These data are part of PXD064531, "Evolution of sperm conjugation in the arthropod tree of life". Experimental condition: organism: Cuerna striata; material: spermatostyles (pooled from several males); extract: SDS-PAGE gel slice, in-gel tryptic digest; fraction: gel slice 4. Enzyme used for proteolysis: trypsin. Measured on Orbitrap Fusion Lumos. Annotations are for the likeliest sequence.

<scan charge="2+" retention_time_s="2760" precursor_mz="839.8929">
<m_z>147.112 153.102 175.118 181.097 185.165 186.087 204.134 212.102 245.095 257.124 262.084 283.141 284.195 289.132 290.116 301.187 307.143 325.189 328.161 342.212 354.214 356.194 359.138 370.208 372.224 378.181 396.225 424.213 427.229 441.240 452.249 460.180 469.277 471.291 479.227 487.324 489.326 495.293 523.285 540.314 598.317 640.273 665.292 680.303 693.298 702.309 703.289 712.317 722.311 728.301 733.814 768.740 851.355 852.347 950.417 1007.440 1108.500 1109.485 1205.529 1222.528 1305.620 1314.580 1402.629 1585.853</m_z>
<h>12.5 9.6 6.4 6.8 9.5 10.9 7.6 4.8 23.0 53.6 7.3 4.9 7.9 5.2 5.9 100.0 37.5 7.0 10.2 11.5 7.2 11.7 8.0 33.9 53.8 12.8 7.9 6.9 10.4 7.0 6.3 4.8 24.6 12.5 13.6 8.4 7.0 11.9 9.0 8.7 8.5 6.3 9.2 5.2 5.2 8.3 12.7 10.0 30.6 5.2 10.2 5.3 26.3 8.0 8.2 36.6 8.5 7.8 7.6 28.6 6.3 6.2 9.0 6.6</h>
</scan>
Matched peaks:
ion	m/z
y1 +K	147.112
y2 +C[+57.0215]	307.143
y3 +A	378.181
y4 +T	479.227
y6 +GE	665.292
y7 +G	722.311
y8 +E	851.355
y9 +V	950.417
y10 +G	1007.440
y11 +T	1108.500
y12 +N	1222.528
y14++ +PM[+15.9949]	733.814
y2-H2O	289.132
y2-NH3	290.116
y14-CH4SO	1402.629
a2	185.165
internal-PM[+15.9949]N	359.138
Suggested sequence: VLPM[+15.9949]NTGVEGGETAC[+57.0215]K
Reliability: confident
Alternative assignments: none
Calculated mass: 1677.7702 Da | Share of listed intensity explained: 31% | Bonds covered: 12 of 15 | Precursor neutral mass: 1677.771 Da